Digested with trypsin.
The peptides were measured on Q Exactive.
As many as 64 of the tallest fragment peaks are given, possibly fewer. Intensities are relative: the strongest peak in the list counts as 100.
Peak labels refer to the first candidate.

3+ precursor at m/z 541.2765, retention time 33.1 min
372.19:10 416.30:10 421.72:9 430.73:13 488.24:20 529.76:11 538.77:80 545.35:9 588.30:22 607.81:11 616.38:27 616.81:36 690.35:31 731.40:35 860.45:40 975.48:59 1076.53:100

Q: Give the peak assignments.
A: 416.30: y(3) +KLR | 545.35: y(4) +E | 616.38: y(5) +A | 731.40: y(6) +D | 860.45: y(7) +E | 430.73: y(7)++ | 975.48: y(8) +D | 488.24: y(8)++ | 1076.53: y(9) +T | 538.77: y(9)++ | 588.30: y(10)++ +V | 616.81: y(11)++ +G | 690.35: y(12)++ +F | 421.72: y(7)-H2O++ | 529.76: y(9)-H2O++ | 607.81: y(11)-H2O++ | 372.19: b(3)-H2O

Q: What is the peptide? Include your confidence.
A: EIFGVTDEDAEKLR 99%